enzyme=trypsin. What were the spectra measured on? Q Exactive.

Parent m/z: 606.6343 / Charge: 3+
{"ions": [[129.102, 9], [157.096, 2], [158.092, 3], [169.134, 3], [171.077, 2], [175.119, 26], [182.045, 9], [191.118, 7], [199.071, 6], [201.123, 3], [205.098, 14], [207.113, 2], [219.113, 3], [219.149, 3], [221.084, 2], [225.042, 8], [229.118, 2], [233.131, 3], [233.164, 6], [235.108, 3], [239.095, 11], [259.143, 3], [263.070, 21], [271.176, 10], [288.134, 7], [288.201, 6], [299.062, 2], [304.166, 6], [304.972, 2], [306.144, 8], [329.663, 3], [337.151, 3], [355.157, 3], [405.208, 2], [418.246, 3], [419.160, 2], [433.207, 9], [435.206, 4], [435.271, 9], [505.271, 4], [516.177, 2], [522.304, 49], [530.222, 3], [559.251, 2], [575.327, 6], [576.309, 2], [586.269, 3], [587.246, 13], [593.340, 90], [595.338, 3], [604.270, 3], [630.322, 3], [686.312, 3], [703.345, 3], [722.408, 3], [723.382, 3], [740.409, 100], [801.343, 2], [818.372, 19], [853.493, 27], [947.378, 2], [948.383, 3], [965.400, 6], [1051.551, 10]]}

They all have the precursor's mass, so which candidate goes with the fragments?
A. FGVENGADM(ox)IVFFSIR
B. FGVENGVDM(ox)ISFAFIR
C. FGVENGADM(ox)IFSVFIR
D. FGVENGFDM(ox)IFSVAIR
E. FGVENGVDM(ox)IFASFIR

Choice E, FGVENGVDM(ox)IFASFIR.

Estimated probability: 0.99
What each peak is: 175.119 (y_1 +R) | 288.201 (y_2 +I) | 435.271 (y_3 +F) | 522.304 (y_4 +S) | 593.340 (y_5 +A) | 740.409 (y_6 +F) | 853.493 (y_7 +I) | 205.098 (b_2 +FG) | 304.166 (b_3 +V) | 433.207 (b_4 +E) | 604.270 (b_6 +NG) | 703.345 (b_7 +V) | 818.372 (b_8 +D) | 965.400 (b_9 +M(ox)) | 158.092 (y_1-NH3) | 271.176 (y_2-NH3) | 418.246 (y_3-NH3) | 505.271 (y_4-NH3) | 575.327 (y_5-H2O) | 576.309 (y_5-NH3) | 723.382 (y_6-NH3) | 1051.551 (y_9-CH4SO) | 530.222 (b_5-NH3) | 587.246 (b_6-NH3) | 686.312 (b_7-NH3) | 801.343 (b_8-NH3) | 948.383 (b_9-NH3) | 129.102 (internal GV-CO) | 157.096 (internal GV) | 191.118 (internal FA-CO) | 201.123 (internal VE-CO) | 207.113 (internal SF-CO) | 219.113 (internal FA) | 229.118 (internal VE) | 235.108 (internal SF) | 263.070 (internal DM(ox)) | 288.134 (internal FAS-H2O) | 306.144 (internal FAS) | 419.160 (internal GVDM(ox))